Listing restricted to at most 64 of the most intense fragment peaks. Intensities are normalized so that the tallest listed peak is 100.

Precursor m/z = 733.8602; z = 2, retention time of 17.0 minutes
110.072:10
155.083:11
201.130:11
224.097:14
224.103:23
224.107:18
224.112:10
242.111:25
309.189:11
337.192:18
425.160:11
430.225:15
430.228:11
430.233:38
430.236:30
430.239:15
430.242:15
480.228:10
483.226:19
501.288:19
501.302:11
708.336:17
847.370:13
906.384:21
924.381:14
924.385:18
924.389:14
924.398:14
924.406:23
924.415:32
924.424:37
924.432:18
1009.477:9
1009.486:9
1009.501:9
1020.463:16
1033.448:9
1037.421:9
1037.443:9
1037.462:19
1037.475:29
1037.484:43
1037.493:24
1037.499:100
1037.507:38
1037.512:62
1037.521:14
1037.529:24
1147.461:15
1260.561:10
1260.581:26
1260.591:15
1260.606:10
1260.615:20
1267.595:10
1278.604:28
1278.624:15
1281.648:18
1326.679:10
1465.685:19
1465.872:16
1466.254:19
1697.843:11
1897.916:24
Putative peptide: IHENVDTDLPGSLG [good]
Modified residues: none; Molecular formula: C62H99N17O24; Matched intensity: 15%; Bond coverage: 4 of 13; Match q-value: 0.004; Organism: Homo sapiens; Residues whose order the peaks leave open: I1-D6, T7-D8, P10-S12, L13-G14
Matched peaks: 1278.60 -> b12, 1260.58 -> b12-H2O, 1037.49 -> b9, 924.41 -> b8, 906.38 -> b8-H2O, 708.34 -> b6, 1020.46 -> b9-NH3, 430.23 -> y5, 110.07 -> immonium H, 1009.50 -> a9

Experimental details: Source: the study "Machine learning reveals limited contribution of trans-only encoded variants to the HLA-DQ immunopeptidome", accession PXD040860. The analysed material came from Homo sapiens. Sample details: run type: fraction series; strain: IHW09093; material: HLA-homozygous B lymphoblastoid cells; medium: RPMI with 15% fetal bovine serum and sodium pyruvate; extract: HLA-DQ-bound peptides (SPVL3 antibody affinity eluate); fraction: RP-HPLC fraction 21. Proteolytic digestion was not part of the sample preparation. What were the spectra measured on? TripleTOF 5600.